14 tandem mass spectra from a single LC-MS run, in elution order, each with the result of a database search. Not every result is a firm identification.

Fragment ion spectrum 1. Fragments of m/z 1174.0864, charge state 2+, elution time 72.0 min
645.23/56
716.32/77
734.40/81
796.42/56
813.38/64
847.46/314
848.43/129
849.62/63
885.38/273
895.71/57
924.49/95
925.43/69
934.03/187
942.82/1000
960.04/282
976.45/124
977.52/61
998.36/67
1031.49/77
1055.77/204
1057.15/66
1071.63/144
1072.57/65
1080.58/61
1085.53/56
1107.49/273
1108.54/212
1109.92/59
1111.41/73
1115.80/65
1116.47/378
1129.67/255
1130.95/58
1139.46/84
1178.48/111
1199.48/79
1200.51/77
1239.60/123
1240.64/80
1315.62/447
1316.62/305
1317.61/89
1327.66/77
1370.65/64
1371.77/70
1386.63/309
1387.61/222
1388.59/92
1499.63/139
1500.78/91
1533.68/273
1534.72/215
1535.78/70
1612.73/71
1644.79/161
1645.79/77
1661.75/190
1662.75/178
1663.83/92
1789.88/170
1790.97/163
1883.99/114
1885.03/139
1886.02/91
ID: DAIEKKQFAHAMELRDPEFA picked at isotope +1
Certainty: 0.99
Molecular formula: C104H160N28O32S | Theoretical neutral mass: 2345.1474 Da
Assignments: 716.32: y(6)-H2O, 734.40: y(6), 796.42: b(7)-NH3, 813.38: b(7), 847.46: y(7), 848.43: y(7) 13C, 895.71: y(15)^2, 942.82: b(16)^2, 976.45: y(8), 977.52: y(8) 13C, 1031.49: b(9), 1055.77: b(18)^2, 1071.63: y(18)-H2O^2, 1080.58: y(18)^2, 1107.49: y(9), 1108.54: y(9) 13C, 1116.47: y(19)^2, 1178.48: y(10), 1239.60: b(11), 1240.64: b(11) 13C, 1315.62: y(11), 1316.62: y(11) 13C, 1370.65: b(12), 1386.63: y(12), 1387.61: y(12) 13C, 1499.63: b(13), 1500.78: b(13) 13C, 1533.68: y(13), 1534.72: y(13) 13C, 1612.73: b(14), 1644.79: y(14)-NH3, 1645.79: y(14)-NH3 13C, 1661.75: y(14), 1662.75: y(14) 13C, 1789.88: y(15), 1790.97: y(15) 13C, 1883.99: b(16), 1885.03: b(16) 13C

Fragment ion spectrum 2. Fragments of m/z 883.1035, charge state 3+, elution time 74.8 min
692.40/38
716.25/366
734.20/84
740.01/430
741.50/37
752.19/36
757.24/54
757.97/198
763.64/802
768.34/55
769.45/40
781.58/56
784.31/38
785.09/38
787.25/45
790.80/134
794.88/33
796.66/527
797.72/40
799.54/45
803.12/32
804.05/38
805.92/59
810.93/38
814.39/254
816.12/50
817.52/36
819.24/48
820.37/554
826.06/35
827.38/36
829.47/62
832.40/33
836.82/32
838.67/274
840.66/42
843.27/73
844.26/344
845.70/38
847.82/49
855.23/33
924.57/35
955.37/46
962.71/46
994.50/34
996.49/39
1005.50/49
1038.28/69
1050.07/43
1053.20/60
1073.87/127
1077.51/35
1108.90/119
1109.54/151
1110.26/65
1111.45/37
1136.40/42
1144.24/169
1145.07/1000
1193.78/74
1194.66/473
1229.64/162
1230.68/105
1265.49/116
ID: DKASQGTFSGANSGLNPGRDNAAAVAAV picked at isotope +1
Certainty: 0.40
Other contenders: DKASQGTFSGANSGLN[Deamidated]PGRDNAAAVAAV (0.10); DKASQGTFSGANSGLNPGRDN[Deamidated]AAAVAAV (0.10); DKASQGTFSGAN[Deamidated]SGLNPGRDNAAAVAAV (0.10)
Assignments for the leading candidate: 716.25: b(22)^3, 740.01: b(23)^3, 763.64: b(24)^3, 796.66: b(25)^3, 820.37: b(26)^3, 1073.87: b(22)^2, 1108.90: b(23)^2, 1229.64: b(26)^2, 1265.49: b(27)^2

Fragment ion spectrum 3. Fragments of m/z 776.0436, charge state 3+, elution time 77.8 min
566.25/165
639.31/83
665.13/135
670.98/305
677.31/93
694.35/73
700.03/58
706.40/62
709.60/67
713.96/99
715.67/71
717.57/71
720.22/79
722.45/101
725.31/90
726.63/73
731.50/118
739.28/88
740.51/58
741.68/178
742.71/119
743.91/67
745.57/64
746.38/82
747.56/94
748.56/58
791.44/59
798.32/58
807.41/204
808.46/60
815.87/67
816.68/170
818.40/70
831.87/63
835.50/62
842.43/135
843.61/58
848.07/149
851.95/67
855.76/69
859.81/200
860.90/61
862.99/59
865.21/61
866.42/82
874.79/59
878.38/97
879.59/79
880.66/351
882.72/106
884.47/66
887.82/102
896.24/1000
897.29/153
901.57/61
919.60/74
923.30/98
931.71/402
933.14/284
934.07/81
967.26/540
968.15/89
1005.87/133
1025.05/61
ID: DGGYAAPAISRAESTAIQPSEPH picked at isotope +1
Certainty: 0.90
Molecular formula: C99H153N29O36 | Theoretical neutral mass: 2324.1033 Da
Assignments: 566.25: y(5), 677.31: y(6)-NH3, 694.35: y(6), 807.41: y(7), 808.46: y(7) 13C, 816.68: b(17)^2, 878.38: y(8), 880.66: b(18)^2, 896.24: y(17)^2, 931.71: y(18)^2, 967.26: y(19)^2

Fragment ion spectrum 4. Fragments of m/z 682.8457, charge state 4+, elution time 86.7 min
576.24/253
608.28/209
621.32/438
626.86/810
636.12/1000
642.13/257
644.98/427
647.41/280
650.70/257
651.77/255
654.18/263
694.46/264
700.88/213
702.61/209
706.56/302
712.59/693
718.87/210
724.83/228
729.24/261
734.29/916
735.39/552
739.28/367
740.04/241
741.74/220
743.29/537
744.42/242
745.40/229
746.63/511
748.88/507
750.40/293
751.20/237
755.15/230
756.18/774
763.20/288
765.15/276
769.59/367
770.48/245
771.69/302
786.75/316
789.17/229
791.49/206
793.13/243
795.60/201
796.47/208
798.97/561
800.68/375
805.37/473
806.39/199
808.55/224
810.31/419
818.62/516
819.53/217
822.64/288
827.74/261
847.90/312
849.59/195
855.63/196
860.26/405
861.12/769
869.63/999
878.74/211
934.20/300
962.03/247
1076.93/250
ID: DDLKLVEHQEVSNGATWASALQSTK picked at isotope +1
Certainty: 0.85
Molecular formula: C117H187N33O42 | Theoretical neutral mass: 2726.3511 Da
Assignments: 576.24: y(5), 647.41: y(6), 734.29: y(7), 735.39: y(7) 13C, 805.37: y(8), 806.39: y(8) 13C, 818.62: b(15)^2, 962.03: b(17)^2

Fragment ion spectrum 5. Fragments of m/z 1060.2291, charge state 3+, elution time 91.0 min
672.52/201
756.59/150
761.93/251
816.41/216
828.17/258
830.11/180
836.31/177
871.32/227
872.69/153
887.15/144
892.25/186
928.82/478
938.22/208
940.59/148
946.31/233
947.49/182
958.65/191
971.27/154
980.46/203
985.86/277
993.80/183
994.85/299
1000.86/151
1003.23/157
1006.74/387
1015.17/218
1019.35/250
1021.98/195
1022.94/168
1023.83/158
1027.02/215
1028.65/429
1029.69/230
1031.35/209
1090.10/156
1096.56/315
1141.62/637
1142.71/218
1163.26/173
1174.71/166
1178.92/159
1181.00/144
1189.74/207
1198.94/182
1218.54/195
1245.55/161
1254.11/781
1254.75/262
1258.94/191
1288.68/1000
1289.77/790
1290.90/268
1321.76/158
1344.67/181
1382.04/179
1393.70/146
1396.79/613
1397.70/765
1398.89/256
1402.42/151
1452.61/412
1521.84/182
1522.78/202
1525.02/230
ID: DSNTIREVLLFPHMKPEVQAAEPTVVKE picked at isotope +1
Certainty: 0.80
Other contenders: DSNTIREVLLFPHMKPEVQ[Deamidated]AAEPTVVKE (0.10)
Assignments for the leading candidate: 672.52: y(6), 761.93: b(13)^2, 816.41: b(7), 872.69: y(8), 1019.35: y(18)^2, 1028.65: b(9), 1029.69: b(9) 13C, 1141.62: b(10), 1142.71: b(10) 13C, 1254.11: b(22)^2, 1288.68: b(11), 1289.77: b(11) 13C, 1396.79: y(13), 1402.42: b(25)^2, 1522.78: b(13), 1525.02: y(14)

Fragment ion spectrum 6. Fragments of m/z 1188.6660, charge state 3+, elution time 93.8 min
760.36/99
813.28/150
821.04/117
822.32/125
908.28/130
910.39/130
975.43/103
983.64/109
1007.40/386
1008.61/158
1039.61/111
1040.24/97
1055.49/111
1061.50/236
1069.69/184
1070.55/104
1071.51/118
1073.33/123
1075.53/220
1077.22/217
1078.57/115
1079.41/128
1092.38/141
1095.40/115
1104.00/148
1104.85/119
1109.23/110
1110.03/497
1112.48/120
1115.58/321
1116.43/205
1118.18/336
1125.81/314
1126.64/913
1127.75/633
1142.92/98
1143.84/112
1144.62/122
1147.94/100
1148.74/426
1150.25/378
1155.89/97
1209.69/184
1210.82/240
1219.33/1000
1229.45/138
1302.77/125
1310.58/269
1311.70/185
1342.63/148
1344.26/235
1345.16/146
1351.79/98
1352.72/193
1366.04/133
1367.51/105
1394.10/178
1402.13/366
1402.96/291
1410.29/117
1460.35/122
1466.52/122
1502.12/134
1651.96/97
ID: DGDKTKWGGKGVLKAVGNVNNIIAPAVVKANLDVT picked at isotope +2
Certainty: 0.70
Other contenders: DGDKTKWGGKGVLKAVGN[Deamidated]VNNIIAPAVVKANLDVT picked at isotope +1 (0.10)
Assignments for the leading candidate: 760.36: y(7), 821.04: b(16)^2, 1055.49: b(10)-H2O, 1112.48: b(11)-H2O, 1115.58: b(33)^3, 1126.64: y(11), 1127.75: y(11) 13C, 1148.74: b(34)^3, 1229.45: b(12), 1302.77: b(26)^2, 1310.58: y(13), 1311.70: y(13) 13C, 1342.63: b(13), 1352.72: b(27)^2, 1402.13: b(28)^2, 1651.96: y(16)

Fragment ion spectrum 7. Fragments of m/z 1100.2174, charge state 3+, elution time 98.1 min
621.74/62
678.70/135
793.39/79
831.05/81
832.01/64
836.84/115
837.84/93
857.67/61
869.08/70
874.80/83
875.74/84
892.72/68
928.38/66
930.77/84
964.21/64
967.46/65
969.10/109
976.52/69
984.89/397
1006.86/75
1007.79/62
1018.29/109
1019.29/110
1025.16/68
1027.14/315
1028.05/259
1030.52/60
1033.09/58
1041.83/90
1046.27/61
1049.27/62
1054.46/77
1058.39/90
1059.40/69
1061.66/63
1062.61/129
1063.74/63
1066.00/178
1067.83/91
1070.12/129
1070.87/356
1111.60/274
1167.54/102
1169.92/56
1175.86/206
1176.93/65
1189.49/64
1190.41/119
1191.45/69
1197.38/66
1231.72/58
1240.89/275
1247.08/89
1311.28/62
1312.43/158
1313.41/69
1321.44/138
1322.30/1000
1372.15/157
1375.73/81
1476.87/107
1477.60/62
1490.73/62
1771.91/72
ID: DETPLVYEEPAPPFSGQSN[Deamidated]GKLVTTTVKEY picked at isotope +1
Certainty: 0.65
Other contenders: DETPLVYEEPAPPFSGQSNGKLVTTTVKEY picked at isotope +2 (0.05)
Assignments for the leading candidate: 836.84: b(15)^2, 930.77: y(17)^2, 984.89: y(27)^3, 1027.14: y(19)^2, 1030.52: b(19)^2, 1058.39: b(9)-H2O, 1059.40: b(9)-H2O 13C, 1061.66: y(29)^3, 1111.60: y(21)^2, 1167.54: y(22)-NH3^2 or y(22)-H2O^2, 1175.86: y(22)^2, 1231.72: y(23)-H2O^2, 1240.89: y(23)^2, 1322.30: y(24)^2, 1476.87: y(27)^2

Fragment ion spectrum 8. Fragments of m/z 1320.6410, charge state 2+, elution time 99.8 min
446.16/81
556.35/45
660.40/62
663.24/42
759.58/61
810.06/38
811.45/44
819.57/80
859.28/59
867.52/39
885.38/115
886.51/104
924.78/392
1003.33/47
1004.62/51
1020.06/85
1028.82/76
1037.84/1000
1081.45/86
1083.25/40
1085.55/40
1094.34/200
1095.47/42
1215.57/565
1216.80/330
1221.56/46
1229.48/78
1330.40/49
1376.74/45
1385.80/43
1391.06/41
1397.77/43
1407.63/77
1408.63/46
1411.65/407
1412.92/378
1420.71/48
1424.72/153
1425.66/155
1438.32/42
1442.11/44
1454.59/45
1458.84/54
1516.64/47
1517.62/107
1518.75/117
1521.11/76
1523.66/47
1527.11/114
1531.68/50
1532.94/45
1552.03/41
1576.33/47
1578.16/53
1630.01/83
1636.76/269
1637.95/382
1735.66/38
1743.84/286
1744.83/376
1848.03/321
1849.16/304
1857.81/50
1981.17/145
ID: DSSYIPEPNPQPVPETEVTIDPKS picked at isotope +1
Certainty: 0.40
Other contenders: DSSYIPEPNPQ[Deamidated]PVPETEVTIDPKS (0.30); DSSYIPEPN[Deamidated]PQPVPETEVTIDPKS (0.25)
Assignments for the leading candidate: 446.16: y(4), 660.40: y(6), 663.24: b(6), 759.58: y(7), 924.78: y(17)^2, 1003.33: b(9), 1037.84: y(19)^2, 1094.34: y(20)^2, 1215.57: y(11), 1407.63: b(13)-NH3, 1408.63: b(13)-NH3 13C, 1411.65: y(13), 1424.72: b(13), 1425.66: b(13) 13C, 1636.76: y(15), 1848.03: y(17), 1849.16: y(17) 13C

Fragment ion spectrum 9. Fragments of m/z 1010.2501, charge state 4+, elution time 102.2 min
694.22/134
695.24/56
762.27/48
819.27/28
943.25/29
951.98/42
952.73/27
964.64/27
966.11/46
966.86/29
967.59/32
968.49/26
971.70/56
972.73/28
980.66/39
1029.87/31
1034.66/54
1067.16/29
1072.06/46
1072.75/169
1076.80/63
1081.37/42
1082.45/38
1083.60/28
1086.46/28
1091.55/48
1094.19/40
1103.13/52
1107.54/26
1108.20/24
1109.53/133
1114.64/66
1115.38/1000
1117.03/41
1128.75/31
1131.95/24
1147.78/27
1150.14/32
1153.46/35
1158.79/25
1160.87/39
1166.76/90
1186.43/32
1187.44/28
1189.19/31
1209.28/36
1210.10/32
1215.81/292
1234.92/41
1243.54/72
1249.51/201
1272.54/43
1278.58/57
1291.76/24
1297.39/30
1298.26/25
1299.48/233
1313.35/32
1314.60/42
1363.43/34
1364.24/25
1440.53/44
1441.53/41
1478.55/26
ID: DRLTFEGFDTEEPEAQLNPKRKIWEAIQPGFTSGE picked at isotope +2
Certainty: 0.85
Molecular formula: C180H271N47O59 | Theoretical neutral mass: 4034.9650 Da
Assignments: 694.22: y(7), 695.24: y(7) 13C, 762.27: b(6), 819.27: b(7), 1081.37: b(9), 1115.38: b(28)^3, 1150.14: y(20)^2, 1440.53: b(12), 1441.53: b(12) 13C

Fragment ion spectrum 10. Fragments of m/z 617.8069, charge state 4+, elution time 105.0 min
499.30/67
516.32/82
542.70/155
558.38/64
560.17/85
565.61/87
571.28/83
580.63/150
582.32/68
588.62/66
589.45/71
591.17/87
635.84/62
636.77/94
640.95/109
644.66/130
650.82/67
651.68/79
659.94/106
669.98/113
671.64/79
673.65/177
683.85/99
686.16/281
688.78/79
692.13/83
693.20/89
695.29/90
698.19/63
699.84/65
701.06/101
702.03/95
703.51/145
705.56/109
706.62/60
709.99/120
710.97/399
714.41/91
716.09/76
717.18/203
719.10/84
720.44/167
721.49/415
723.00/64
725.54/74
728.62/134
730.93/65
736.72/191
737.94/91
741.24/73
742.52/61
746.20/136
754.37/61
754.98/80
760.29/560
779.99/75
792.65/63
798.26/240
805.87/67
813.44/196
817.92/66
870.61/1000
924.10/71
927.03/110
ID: DEDVEKRFEAYGWNIVRVANG picked at isotope +1
Certainty: 0.99
Molecular formula: C109H163N31O35 | Theoretical neutral mass: 2466.1928 Da
Assignments: 516.32: y(5), 692.13: b(11)^2, 720.44: b(12)^2, 728.62: y(7), 760.29: b(19)^3, 798.26: y(14)^2 or b(20)^3, 813.44: b(13)^2, 870.61: b(14)^2, 927.03: b(15)^2

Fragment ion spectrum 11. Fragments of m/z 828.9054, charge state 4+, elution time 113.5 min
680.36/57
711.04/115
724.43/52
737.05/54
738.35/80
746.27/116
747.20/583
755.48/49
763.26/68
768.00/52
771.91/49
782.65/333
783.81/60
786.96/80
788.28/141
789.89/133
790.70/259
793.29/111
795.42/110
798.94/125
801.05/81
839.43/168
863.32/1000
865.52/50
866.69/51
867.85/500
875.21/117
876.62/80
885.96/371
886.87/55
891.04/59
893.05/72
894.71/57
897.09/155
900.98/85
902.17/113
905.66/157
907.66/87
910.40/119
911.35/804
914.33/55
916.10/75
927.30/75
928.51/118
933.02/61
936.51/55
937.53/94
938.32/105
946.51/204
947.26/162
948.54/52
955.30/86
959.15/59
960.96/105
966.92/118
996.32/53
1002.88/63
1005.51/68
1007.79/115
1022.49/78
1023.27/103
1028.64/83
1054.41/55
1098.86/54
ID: DLWNEEHGEFYASGIAPIFSPLKARVYDS picked at isotope +1
Certainty: 0.90
Molecular formula: C153H219N37O46 | Theoretical neutral mass: 3310.5935 Da
Assignments: 711.04: b(11)^2, 746.27: b(12)^2, 747.20: y(13)^2, 782.65: y(14)^2, 789.89: b(13)^2, 867.85: y(16)^2, 875.21: b(15)^2, 910.40: b(16)^2, 911.35: y(17)^2, 946.51: y(18)^2

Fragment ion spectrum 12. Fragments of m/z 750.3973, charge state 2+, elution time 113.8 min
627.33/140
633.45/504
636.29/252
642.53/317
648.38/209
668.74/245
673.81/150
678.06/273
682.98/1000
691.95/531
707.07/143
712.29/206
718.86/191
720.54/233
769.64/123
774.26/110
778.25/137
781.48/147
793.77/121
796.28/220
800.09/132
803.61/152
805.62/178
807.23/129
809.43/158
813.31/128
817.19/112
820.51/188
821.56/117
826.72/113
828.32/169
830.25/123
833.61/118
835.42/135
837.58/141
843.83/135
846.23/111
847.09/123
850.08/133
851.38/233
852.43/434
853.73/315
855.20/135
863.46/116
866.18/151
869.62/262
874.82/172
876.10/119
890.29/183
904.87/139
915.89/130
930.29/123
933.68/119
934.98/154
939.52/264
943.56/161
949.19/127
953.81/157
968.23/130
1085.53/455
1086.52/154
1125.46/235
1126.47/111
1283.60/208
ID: DLWPRIASN[Deamidated]AGTVV
Certainty: 0.95
Molecular formula: C67H106N18O21 | Theoretical neutral mass: 1498.7780 Da
Assignments: 642.53: b(12)^2, 648.38: y(7), 691.95: b(13)^2, 781.48: b(6), 835.42: b(7)-NH3, 852.43: b(7), 939.52: b(8), 1085.53: y(11), 1086.52: y(11) 13C, 1125.46: b(10), 1126.47: b(10) 13C, 1283.60: b(12)

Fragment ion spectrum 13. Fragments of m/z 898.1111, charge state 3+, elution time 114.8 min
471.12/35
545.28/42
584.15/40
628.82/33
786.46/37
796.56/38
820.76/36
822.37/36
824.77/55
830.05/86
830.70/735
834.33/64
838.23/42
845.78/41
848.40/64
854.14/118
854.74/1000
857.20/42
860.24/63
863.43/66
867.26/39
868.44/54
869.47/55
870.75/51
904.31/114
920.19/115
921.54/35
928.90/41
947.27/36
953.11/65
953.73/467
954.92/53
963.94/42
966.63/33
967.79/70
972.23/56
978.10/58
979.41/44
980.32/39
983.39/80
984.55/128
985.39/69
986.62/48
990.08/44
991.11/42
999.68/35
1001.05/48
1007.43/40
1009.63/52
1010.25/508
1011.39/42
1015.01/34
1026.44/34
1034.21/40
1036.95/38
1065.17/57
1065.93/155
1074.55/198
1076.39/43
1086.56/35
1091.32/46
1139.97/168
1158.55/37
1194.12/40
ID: DSPNMQLVVPNNFQQMFIHHPVV picked at isotope +1
Certainty: 0.30
Other contenders: DSPNMQLVVPNN[Deamidated]FQQMFIHHPVV (0.25); DSPNMQLVVPN[Deamidated]NFQQMFIHHPVV (0.20); DSPNMQLVVPNNFQQ[Deamidated]MFIHHPVV (0.05)
Assignments for the leading candidate: 545.28: b(5), 786.46: b(7), 830.70: y(21)^3, 854.74: y(14)^2, 904.31: y(15)^2, 953.73: y(16)^2, 979.41: y(8), 984.55: b(9), 985.39: b(9) 13C, 1010.25: y(17)^2, 1074.55: y(18)^2, 1139.97: y(19)^2

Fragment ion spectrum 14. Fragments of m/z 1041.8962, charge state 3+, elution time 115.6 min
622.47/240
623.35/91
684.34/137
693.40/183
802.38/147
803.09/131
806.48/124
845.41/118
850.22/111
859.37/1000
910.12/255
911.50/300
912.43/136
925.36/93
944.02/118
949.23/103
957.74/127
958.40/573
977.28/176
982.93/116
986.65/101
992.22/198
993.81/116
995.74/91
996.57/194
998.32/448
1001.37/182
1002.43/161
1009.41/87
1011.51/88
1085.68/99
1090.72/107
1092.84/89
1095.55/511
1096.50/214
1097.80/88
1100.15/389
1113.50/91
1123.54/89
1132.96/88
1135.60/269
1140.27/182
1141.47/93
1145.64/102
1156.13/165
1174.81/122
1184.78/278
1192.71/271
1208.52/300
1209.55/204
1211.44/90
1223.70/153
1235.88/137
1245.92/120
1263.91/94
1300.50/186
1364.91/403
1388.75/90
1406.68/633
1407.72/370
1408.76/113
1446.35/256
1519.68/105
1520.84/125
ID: DSRLPDGGIIAKPVALLPTPSVAN[Deamidated]SQEYTL
Certainty: 0.45
Other contenders: DSRLPDGGIIAKPVALLPTPSVANSQEYTL picked at isotope +1 (0.40)
Assignments for the leading candidate: 684.34: b(6), 802.38: b(16)^2, 859.37: b(17)^2, 911.50: b(9), 912.43: b(9) 13C, 949.23: b(19)-H2O^2, 958.40: b(19)^2, 1095.55: b(11), 1096.50: b(11) 13C, 1223.70: b(12), 1300.50: b(26)^2, 1364.91: b(27)^2, 1446.35: b(28)^2, 1520.84: y(14)

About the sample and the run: Sample species: Schizosaccharomyces pombe OY26. Experimental condition: strain: oy26; material: whole cell lysate; extract: in-gel digest with AspN. The sample was digested using Asp-N. Instrument = LTQ Orbitrap Elite; fragmentation = CID. Low-resolution MS/MS; allow 0.5 m/z on fragment masses.